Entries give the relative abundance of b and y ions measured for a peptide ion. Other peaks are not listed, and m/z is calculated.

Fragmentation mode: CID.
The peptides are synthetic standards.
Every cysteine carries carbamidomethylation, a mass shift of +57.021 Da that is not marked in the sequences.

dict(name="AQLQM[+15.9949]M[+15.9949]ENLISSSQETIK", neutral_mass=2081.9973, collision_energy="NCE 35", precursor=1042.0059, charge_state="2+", ms2={313.19: (13, "b3"), 361.24: (36, "y3"), 441.25: (17, "b4"), 490.29: (22, "y4"), 553.31: (3, "y10^2"), 588.28: (18, "b5"), 610.33: (5, "y11^2"), 618.35: (43, "y5"), 674.85: (4, "y12^2"), 705.38: (153, "y6"), 735.32: (25, "b6"), 748.37: (5, "y13^2"), 792.41: (220, "y7"), 821.89: (36, "y14^2"), 864.36: (64, "b7"), 879.44: (999, "y8"), 885.92: (105, "y15^2"), 942.46: (310, "y16^2"), 978.40: (89, "b8"), 992.53: (341, "y9"), 1006.49: (63, "y17^2"), 1091.49: (150, "b9"), 1105.61: (106, "y10"), 1204.57: (380, "b10"), 1219.65: (124, "y11"), 1291.60: (71, "b11"), 1348.70: (74, "y12"), 1378.63: (43, "b12"), 1465.67: (20, "b13"), 1495.73: (87, "y13"), 1593.72: (22, "b14"), 1642.77: (110, "y14"), 1722.77: (40, "b15"), 1770.82: (18, "y15"), 1823.81: (20, "b16"), 1883.91: (6, "y16"), 1936.90: (18, "b17")})

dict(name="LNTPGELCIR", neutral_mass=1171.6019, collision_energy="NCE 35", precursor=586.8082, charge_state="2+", ms2={175.12: (28, "y1"), 228.13: (283, "b2"), 288.20: (85, "y2"), 329.18: (325, "b3"), 374.19: (26, "y6^2"), 422.72: (232, "y7^2"), 426.23: (393, "b4"), 448.23: (88, "y3"), 473.24: (860, "y8^2"), 483.26: (84, "b5"), 530.27: (166, "y9^2"), 561.32: (101, "y4"), 612.30: (22, "b6"), 690.36: (157, "y5"), 725.38: (25, "b7"), 747.38: (93, "y6"), 844.43: (999, "y7"), 885.41: (25, "b8"), 945.48: (293, "y8"), 998.50: (74, "b9"), 1059.53: (18, "y9")})

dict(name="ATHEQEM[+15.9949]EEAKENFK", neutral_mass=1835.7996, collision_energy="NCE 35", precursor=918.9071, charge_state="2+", ms2={294.18: (63, "y2"), 310.15: (45, "b3"), 408.22: (116, "y3"), 439.19: (157, "b4"), 537.27: (450, "y4"), 551.21: (34, "b9^2"), 567.25: (311, "b5"), 650.78: (84, "b11^2"), 665.36: (348, "y5"), 696.29: (372, "b6"), 699.81: (44, "y11^2"), 736.40: (604, "y6"), 772.32: (167, "b13^2"), 832.86: (999, "y13^2"), 843.33: (182, "b7"), 845.85: (510, "b14^2"), 865.44: (227, "y7"), 883.39: (695, "y14^2"), 972.37: (289, "b8"), 994.48: (335, "y8"), 1101.42: (333, "b9"), 1141.52: (203, "y9"), 1172.45: (688, "b10"), 1270.56: (179, "y10"), 1300.55: (297, "b11"), 1398.62: (123, "y11"), 1527.66: (179, "y12"), 1543.63: (93, "b13")})